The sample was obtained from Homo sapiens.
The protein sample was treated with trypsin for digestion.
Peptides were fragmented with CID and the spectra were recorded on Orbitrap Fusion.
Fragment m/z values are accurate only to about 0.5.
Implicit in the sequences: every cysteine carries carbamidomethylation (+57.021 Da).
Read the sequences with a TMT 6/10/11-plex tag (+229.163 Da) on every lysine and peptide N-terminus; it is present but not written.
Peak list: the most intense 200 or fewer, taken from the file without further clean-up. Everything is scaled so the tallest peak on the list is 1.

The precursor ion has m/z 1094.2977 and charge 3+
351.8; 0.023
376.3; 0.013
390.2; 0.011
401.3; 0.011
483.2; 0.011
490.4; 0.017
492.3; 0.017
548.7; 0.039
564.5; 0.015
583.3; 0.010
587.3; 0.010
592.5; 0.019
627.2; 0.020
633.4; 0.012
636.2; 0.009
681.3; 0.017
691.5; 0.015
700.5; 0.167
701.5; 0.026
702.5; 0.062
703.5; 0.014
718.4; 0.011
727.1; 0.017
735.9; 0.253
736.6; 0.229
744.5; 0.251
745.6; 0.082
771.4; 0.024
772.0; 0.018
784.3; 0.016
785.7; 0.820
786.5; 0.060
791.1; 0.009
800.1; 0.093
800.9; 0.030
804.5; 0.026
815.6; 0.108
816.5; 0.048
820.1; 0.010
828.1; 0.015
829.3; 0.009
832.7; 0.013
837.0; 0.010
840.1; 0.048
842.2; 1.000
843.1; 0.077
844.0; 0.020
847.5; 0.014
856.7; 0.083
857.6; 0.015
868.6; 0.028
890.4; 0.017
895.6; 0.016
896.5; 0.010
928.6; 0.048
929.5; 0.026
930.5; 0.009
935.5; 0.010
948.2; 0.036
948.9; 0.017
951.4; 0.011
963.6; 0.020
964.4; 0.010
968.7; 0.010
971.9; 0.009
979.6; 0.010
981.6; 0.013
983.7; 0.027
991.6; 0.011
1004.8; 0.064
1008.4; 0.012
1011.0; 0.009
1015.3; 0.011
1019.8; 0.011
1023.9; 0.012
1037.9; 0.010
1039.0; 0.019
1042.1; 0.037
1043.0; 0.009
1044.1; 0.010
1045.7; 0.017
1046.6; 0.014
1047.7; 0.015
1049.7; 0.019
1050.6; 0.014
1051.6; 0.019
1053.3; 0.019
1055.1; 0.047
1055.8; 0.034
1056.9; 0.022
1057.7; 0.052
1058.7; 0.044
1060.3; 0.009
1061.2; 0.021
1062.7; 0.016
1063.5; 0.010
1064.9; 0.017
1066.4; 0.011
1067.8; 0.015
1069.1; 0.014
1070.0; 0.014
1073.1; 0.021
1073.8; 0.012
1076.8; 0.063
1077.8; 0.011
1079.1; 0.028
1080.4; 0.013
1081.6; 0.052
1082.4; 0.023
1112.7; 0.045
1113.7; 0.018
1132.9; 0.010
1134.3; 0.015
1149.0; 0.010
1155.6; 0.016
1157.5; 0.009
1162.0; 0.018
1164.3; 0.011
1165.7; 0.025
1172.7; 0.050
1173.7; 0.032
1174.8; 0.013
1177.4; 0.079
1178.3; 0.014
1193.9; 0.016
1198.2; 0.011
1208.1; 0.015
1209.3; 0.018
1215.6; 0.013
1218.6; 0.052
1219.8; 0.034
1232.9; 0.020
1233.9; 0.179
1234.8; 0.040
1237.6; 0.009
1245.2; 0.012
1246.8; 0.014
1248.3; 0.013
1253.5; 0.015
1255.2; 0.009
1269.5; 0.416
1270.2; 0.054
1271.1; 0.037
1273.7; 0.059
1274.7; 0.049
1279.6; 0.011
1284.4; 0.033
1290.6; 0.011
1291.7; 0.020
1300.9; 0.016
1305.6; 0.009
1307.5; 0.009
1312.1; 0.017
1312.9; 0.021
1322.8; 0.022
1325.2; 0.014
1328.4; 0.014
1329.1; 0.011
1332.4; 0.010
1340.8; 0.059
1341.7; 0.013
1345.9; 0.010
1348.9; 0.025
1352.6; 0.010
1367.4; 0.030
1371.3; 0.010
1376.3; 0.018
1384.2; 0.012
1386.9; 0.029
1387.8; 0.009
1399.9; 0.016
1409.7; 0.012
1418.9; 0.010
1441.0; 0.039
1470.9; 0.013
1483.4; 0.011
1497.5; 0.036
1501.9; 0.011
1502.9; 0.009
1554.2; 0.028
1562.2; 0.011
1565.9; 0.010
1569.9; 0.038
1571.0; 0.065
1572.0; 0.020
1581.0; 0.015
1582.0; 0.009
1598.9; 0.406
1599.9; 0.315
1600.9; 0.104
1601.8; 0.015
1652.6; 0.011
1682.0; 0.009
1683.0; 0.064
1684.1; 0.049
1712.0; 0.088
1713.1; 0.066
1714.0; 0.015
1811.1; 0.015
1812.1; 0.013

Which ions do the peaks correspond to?
744.5: y6
815.6: y7 +A
928.6: y8 +L
1057.7: y9 +E
1172.7: y10 +D
1273.7: y11 +T
1386.9: y12 +L
1598.9: y14 +PD
800.1: y14²⁺
1712.0: y15 +L
856.7: y15²⁺
702.5: b2 +KD
351.8: b2²⁺
983.7: b5 +PAL
700.5: b9²⁺
735.9: b10²⁺ +A
1569.9: b11 +V
785.7: b11²⁺
1683.0: b12 +L
842.2: b12²⁺
948.2: b14²⁺ +PD
1004.8: b15²⁺ +L
1055.1: b16²⁺ +T
1112.7: b17²⁺ +D
1177.4: b18²⁺ +E
1233.9: b19²⁺ +L
1269.5: b20²⁺ +A
1367.4: b22²⁺ +PV
1441.0: b23²⁺ +F
1497.5: b24²⁺ +L
703.5: b2 M+1
745.6: y6 M+1
816.5: y7 M+1
929.5: y8 M+1
1058.7: y9 M+1
1173.7: y10 M+1
1274.7: y11 M+1
1387.8: y12 M+1
1599.9: y14 M+1
1684.1: b12 M+1
1713.1: y15 M+1

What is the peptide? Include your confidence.
KDPALLSSEAVLPDLTDELAPVFLLR
Chance of being right: 0.99

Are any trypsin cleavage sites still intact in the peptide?
Cleavage was missed after K1, for a total of 1.

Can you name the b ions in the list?
b2, b5, b9, b10, b11, b12, b14, b15, b16, b17, b18, b19, b20, b22, b23 and b24.

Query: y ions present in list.
y6, y7, y8, y9, y10, y11, y12, y14 and y15.